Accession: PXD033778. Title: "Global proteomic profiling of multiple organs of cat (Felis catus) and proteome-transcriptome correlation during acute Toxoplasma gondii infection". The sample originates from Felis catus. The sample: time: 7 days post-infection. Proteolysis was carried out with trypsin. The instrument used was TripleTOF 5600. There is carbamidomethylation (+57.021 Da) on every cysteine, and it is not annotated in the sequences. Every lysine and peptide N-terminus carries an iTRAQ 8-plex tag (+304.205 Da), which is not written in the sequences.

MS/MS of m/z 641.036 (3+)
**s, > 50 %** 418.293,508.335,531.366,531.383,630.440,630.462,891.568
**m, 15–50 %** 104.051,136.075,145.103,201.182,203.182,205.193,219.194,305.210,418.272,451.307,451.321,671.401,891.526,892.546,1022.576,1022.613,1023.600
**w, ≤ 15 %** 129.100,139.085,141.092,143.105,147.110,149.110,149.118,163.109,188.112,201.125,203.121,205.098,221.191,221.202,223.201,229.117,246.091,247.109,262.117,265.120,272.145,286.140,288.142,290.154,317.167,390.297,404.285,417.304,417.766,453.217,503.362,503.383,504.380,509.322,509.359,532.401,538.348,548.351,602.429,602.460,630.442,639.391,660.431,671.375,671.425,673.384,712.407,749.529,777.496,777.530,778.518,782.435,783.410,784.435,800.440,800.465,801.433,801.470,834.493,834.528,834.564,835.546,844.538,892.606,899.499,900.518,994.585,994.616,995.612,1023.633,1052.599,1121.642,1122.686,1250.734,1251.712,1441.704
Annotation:
418.293: b1+
891.568: b6+
508.335: y2+
531.383: b2+
136.075: imm(Y)
671.401: y3+
305.210: cleaved tag
451.321: y1+
104.051: imm(M)
1022.613: b7+
390.297: a1+
262.117: int(FGG)
777.530: b4+
503.383: a2+
782.435: y4-H2O+
800.440: y4+
783.410: y4-NH3+
834.528: b5+
602.460: a3+
630.442: b3+
1250.734: b9+
246.091: int(GGM)
899.499: y5+
Proposed peptides: {"LLVFGGMVEYGK": "99%"}
Share of listed intensity explained: 41% | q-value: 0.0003 | Precursor neutral mass: 1920.086 Da | Order not fixed by the main ion series: none